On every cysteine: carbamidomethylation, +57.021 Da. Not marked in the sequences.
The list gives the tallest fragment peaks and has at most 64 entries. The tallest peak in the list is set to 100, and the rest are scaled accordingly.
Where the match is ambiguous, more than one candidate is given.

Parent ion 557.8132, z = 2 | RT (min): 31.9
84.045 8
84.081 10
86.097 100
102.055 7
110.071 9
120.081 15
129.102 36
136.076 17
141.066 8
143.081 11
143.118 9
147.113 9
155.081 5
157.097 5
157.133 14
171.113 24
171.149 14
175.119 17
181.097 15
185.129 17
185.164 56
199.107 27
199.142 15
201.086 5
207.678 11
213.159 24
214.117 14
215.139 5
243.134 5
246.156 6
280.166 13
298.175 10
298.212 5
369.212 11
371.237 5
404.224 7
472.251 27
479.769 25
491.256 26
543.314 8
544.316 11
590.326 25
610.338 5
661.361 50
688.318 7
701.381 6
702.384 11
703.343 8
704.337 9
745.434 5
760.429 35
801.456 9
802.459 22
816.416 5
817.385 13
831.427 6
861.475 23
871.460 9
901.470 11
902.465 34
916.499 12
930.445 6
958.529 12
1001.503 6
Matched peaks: 175.119 y1 +R | 404.224 y4 +AGT | 491.256 y5 +S | 590.326 y6 +V | 661.361 y7 +A | 760.429 y8 +V | 861.475 y9 +T | 958.529 y10 +P | 479.769 y10²⁺ | 157.097 b2 +GV | 129.102 a2 | 280.166 internal-VPT-H2O | 298.175 internal-VPT | 369.212 internal-PTVA
First choice: GVPTVAVSAGTR
Assignment confidence: 0.99
Next best: none
Mods: none | Calculated mass: 1113.6142 Da | Intensity explained: 30% | Cleavages seen: 8 of 11 | Source protein: 5'-nucleotidase (surE, A0A9R0NWN5) | Measured neutral mass: 1113.612 Da | Residues whose order the peaks leave open: G1-V2, A9-T11

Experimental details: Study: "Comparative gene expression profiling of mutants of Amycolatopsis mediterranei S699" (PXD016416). The biological source of the sample is Amycolatopsis mediterranei S699. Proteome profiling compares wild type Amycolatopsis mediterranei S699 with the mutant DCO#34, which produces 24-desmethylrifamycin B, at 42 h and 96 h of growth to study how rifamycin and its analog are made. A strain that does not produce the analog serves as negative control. Conditions of this sample: material: cells. The sample was digested using trypsin. Mass spectrometer used: Q Exactive.